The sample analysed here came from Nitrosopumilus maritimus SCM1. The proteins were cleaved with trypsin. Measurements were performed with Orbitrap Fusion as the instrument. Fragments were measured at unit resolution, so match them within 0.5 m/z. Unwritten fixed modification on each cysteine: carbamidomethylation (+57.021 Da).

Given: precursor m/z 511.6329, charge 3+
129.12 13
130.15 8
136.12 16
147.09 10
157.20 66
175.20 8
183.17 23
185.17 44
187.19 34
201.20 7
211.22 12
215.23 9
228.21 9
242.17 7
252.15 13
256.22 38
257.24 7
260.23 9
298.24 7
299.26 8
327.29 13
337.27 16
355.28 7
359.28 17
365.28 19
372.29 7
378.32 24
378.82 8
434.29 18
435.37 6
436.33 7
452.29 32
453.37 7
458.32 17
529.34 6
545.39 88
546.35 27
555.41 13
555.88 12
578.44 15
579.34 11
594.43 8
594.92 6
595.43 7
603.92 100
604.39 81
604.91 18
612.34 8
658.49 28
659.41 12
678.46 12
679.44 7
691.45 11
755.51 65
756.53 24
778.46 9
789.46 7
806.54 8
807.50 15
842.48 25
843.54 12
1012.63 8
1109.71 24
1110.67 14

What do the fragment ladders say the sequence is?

Precursor record: m/z 511.6329 | charge 3+ | neutral mass 1531.877 Da.

From a start of water plus a proton (19.018), the y ions read from the C-terminal end:
y1 175.20: +156.18 = R
y3 359.28: +184.08 = maybe A + L/I, or P + S; order not shown
y4 458.32: +99.04 = V
y5 545.39: +87.07 = S
y6 658.49: +113.10 = L/I
y7 755.51: +97.02 = P
y8 842.48: +86.97 = S
y10 1012.63: +170.15 = maybe A + V, or G + L/I; order not shown
y11 1109.71: +97.08 = P
Difference between MH+ and the last y ion: 423.17 = a stretch of undetermined residues

The b ions, taken from the N-terminus, build up from a proton (1.007):
b2 185.17: +184.16 = maybe A + L/I, or P + S; order not shown
b3 256.22: +71.05 = A
b4 327.29: +71.07 = A
b? 578.44: +251.15 = maybe H + N; order not shown
b? 691.45: +113.01 = L/I
b? 778.46: +87.01 = S

Joining the ladders at b 327.29 and y 1109.71: 96.89 = P
Joining the ladders at b 578.44 and y 1012.63: 57.18 = G

Together the steps give [184.16 Da]AAPPGLSPLSV[184.08 Da]R, with each open stretch written as its mass. Mass does not tell L from I, so L stands for either.

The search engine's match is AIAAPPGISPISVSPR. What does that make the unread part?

184.16 Da is AI, whose residues add up to 184.121.
184.08 Da is SP, whose residues add up to 184.085.
Calculated mass 1531.872 Da; observed 1531.877 Da.

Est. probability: 0.99
Annotation: 157.20 = a2 or y1-H2O, 175.20 = y1, 185.17 = b2, 228.21 = a3, 256.22 = b3, 299.26 = a4, 327.29 = b4, 337.27 = b8-H2O++, 359.28 = y3, 378.32 = y7++, 458.32 = y4, 529.34 = b12-H2O++, 545.39 = y5, 546.35 = y5 13C, 555.41 = y11++, 578.44 = b7, 594.92 = y12-H2O++, 603.92 = y12++, 658.49 = y6, 659.41 = y6 13C, 691.45 = b8, 755.51 = y7, 756.53 = y7 13C, 778.46 = b9, 842.48 = y8, 843.54 = y8 13C, 1012.63 = y10, 1109.71 = y11, 1110.67 = y11 13C